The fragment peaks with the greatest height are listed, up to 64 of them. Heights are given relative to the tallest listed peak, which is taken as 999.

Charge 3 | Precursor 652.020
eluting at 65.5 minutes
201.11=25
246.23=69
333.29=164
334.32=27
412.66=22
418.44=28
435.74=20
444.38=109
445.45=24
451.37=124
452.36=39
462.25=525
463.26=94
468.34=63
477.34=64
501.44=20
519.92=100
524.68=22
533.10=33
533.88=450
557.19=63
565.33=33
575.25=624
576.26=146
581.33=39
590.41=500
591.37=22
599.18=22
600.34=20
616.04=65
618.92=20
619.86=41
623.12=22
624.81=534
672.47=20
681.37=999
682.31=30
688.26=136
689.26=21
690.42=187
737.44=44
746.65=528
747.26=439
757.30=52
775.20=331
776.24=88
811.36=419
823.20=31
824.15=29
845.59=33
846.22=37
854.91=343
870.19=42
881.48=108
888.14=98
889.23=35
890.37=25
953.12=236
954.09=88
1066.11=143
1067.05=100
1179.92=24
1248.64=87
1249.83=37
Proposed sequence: [+304.2054]-LM[+15.9949]DGSEILSLLESAR
Confidence: firm, 99%
Chemical formula: C76[13C]7H144N21[15N]O29S | Monoisotopic mass: 1953.0395 Da | Share of listed intensity explained: 77% | Observed mass: 1953.038 Da | Residues whose order the peaks leave open: L1-M2, D3-E6, A14-R15
Fragment annotation: y3 at 333.29; y8-H2O++ at 435.74; y8++ at 444.38; y4 at 462.25; y4 13C at 463.26; b7-H2O++ at 524.68; b7++ at 533.88; b2 at 565.33; y5 at 575.25; y5 13C at 576.26; b8-H2O++ at 581.33; b8++ at 590.41; b9-H2O++ at 624.81; b10-H2O++ at 681.37; y6 at 688.26; y6 13C at 689.26; b10++ at 690.42; b11++ at 746.65; y7-H2O at 757.30; y7 at 775.20; y7 13C at 776.24; b12++ at 811.36; b13++ at 854.91; b14-H2O++ at 881.48; y8 at 888.14; y8 13C at 889.23; b6 at 953.12; b6 13C at 954.09

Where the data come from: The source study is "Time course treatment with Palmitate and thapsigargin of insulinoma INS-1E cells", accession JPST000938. The sample was prepared from Rattus rattus. The sample: material: INS-1E insulinoma cells; strain: INS-1E. The digesting enzyme was trypsin. Recorded with CID fragmentation (instrument: LTQ Orbitrap Velos). MS2 resolution: low (0.5 m/z tolerance).